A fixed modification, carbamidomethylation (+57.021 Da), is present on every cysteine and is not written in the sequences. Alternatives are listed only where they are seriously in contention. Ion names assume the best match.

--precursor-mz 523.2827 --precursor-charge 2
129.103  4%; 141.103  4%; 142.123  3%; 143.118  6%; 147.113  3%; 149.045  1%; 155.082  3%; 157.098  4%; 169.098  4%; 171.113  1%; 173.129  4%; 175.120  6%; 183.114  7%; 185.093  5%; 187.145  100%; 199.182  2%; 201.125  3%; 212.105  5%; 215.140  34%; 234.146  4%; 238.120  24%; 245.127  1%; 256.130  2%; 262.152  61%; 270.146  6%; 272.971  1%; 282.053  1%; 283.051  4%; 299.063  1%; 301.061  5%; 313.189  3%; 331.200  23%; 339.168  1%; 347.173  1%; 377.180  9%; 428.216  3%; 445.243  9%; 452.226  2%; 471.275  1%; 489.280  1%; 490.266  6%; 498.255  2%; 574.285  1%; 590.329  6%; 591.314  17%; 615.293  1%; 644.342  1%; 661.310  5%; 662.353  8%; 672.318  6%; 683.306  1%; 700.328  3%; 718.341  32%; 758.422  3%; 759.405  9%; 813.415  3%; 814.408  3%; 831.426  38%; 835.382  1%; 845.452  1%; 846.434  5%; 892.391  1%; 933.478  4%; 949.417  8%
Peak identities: 129.103: y1-18 | 143.118: LG-28 internal | 147.113: y1 | 157.098: PS-28 internal | 171.113: LG internal | 185.093: PS internal | 187.145: a2 | 212.105: NP internal | 215.140: b2 | 234.146: y2 | 313.189: y3-18 | 331.200: y3 | 428.216: y4-17 | 445.243: y4 | 574.285: y5 | 700.328: y7-18 | 718.341: y7 | 813.415: y8-18 | 831.426: y8
Possible identities:
1) TLLGSENPSK	0.99
Modifications: none
Formula: C44H76N12O17
Calculated monoisotopic mass: 1044.5451 Da
Protein match: Endonuclease/exonuclease/phosphatase family domain-containing protein 1 (EEPD1, Q7L9B9)
Protein positions: 409-418
Neutral mass: 1044.551 Da
Residues whose order the peaks leave open: T1-L2, G4-S5

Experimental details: This one is from Homo sapiens. The fragments were produced by HCD.